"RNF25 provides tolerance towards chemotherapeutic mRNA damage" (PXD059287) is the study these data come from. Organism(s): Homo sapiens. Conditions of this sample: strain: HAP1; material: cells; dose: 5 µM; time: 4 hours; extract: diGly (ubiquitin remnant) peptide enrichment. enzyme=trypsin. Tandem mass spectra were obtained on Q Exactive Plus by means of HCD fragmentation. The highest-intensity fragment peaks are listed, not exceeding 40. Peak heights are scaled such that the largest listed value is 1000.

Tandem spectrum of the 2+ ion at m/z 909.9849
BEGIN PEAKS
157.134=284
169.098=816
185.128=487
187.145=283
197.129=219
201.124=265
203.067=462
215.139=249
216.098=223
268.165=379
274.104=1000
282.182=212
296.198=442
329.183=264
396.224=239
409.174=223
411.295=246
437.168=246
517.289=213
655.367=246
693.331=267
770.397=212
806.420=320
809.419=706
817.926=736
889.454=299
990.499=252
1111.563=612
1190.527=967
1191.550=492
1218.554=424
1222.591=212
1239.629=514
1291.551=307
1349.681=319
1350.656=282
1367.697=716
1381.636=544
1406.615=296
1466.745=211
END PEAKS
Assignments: 817.926 y14 2+, 1367.697 y11, 809.419 y14-NH3 2+, 1111.563 y9, 1239.629 y10, 185.128 b2, 268.165 int PAV, 1349.681 y11-H2O, 157.134 a2, 1350.656 y11-NH3, 655.367 y5, 411.295 y3, 396.224 int PAVQ, 282.182 b3, 770.397 y6, 1222.591 y10-NH3, 1466.745 y12
Sequences that fit:
- ALPAVQQNNLDEDLIR(+10.01) [99%]
Modifications: a heavy SILAC label on R16 | Molecular formula: C71[13C]6H129N19[15N]4O27 | Calculated mass: 1817.9511 Da | Share of listed intensity explained: 42% | Backbone bonds with an ion: 9 of 15 | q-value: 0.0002 | Source protein: Ubiquitin-like modifier-activating enzyme 1 (UBA1, P22314) | Location: 369-384 | Neutral mass: 1817.955 Da | Residues the ladder does not order: A1-L2, N8-L10, E12-D13, L14-R16